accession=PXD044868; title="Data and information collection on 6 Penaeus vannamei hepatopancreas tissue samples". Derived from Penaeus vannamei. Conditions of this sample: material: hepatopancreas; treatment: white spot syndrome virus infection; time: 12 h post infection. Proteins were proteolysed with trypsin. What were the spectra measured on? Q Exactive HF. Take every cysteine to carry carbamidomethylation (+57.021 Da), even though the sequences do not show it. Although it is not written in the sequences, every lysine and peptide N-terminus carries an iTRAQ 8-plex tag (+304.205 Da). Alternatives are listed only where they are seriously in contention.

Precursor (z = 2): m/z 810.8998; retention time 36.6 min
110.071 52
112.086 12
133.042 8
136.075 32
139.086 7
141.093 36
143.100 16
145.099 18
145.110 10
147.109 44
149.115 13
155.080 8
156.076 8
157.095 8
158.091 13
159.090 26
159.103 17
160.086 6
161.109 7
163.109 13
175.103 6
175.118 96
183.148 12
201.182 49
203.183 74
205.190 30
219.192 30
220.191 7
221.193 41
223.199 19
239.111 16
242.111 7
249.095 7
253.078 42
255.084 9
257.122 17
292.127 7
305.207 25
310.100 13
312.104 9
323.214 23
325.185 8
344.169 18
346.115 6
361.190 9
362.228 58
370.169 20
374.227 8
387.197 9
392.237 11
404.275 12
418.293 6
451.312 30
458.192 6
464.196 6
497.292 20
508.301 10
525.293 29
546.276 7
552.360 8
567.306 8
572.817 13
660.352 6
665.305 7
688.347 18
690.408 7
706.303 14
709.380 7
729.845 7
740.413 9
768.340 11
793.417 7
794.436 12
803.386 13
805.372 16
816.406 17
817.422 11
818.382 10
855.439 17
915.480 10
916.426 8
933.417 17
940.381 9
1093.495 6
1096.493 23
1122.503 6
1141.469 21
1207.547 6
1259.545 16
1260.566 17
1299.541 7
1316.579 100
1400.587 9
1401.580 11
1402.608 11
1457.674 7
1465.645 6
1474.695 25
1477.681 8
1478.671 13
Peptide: GYYQVCGGAWR, 0.99
Modified residues: only the fixed ones
Elemental formula: C66[13C]7H105N20[15N]O19S
Calculated monoisotopic mass: 1619.7822 Da
Share of listed intensity explained: 28%
Source protein: Uncharacterized protein (C7M84_013623, A0A423SVJ0)
Organism: Penaeus vannamei
Measured neutral mass: 1619.785 Da
Termini: one end was not made by the enzyme
Order not shown by the fragments: G7-A9
Interpreted peaks: 112.086 = R-NH3 immonium, 133.042 = C(cam) immonium, 136.075 = Y immonium, 158.091 = y1-NH3, 159.090 = W immonium, 175.118 = y1, 344.169 = y2-NH3, 346.115 = CGGA internal, 361.190 = y2, 362.228 = b1, 497.292 = a2, 525.293 = b2, 546.276 = y5, 660.352 = a3, 688.347 = b3, 706.303 = y6, 805.372 = y7, 816.406 = b4, 915.480 = b5, 933.417 = y8, 1096.493 = y9, 1259.545 = y10, 1260.566 = b9